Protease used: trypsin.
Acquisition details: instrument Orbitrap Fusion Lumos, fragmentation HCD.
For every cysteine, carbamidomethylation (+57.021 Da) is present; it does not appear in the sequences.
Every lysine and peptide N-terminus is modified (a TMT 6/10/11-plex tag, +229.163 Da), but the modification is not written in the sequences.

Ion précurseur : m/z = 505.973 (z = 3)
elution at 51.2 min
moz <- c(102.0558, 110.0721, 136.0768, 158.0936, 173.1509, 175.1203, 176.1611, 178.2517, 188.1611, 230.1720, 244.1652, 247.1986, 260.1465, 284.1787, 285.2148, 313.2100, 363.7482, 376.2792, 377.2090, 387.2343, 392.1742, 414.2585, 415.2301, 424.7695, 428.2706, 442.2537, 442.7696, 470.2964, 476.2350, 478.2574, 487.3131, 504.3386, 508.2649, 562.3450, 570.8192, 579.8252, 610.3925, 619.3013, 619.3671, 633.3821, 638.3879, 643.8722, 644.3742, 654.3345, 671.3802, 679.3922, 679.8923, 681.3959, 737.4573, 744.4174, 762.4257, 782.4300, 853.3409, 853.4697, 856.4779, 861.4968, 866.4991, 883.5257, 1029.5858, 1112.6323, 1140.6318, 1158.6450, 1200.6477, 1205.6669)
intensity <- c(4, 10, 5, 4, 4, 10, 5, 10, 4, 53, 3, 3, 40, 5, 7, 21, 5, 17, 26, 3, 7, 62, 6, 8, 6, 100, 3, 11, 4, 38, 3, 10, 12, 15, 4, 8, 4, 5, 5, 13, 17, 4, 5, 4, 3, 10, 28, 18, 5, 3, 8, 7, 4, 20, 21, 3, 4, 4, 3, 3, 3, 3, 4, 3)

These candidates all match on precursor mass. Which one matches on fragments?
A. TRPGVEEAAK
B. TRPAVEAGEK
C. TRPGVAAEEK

B
Count the b and y ions that match: 6 for A, 10 for B and 6 for C.

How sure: very strong, 99%
Identified fragments: 376.2792: y1; 562.3450: y3; 633.3821: y4; 762.4257: y5; 861.4968: y6; 1029.5858: y8; 244.1652: b2²⁺; 883.5257: b6; 1140.6318: b9; 570.8192: b9²⁺; 487.3131: y2-H2O; 744.4174: y5-H2O; 470.2964: b2-NH3; 284.1787: b3-NH3²⁺; 638.3879: b4-NH3; 737.4573: b5-NH3; 866.4991: b6-NH3; 1112.6323: a9; 102.0558: imm. E; 230.1720: tag ion